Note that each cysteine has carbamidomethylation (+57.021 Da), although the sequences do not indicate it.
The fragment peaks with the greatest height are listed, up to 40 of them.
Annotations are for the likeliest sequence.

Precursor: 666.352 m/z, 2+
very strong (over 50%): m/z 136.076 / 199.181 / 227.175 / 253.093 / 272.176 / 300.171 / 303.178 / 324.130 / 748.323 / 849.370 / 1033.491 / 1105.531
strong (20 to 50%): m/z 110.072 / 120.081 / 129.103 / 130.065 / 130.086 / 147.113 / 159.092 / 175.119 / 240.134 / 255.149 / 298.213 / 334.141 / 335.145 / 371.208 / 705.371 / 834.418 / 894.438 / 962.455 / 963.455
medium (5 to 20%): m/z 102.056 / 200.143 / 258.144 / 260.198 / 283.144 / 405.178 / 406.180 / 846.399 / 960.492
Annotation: 175.119 is y_1 +R, 705.371 is y_6, 834.418 is y_7 +E, 963.455 is y_8 +E, 1105.531 is y_10 +AA, 227.175 is b_2 +LL, 298.213 is b_3 +A, 199.181 is a_2, 240.134 is SGL-H2O internal, 258.144 is SGL internal, 102.056 is immonium E
Peptide: LLAAEESGLICR
Match confidence: high
Competing matches: -
Mods: only the fixed ones
Molecular formula: C56H98N16O19S
Calculated mass: 1330.6915 Da
Explained intensity: 24%
Bond coverage: 6 of 11
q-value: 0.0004
Measured neutral mass: 1330.689 Da
Likely interfering peptide: WLALTGGSEDQR, 2+, precursor 666.83. Ions: 300.171 is b_2, 303.178 is y_2, 371.208 is b_3, 748.323 is y_7, 849.370 is y_8, 962.455 is y_9, 1033.491 is y_10

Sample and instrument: Digestion: trypsin. The fragments were produced by HCD.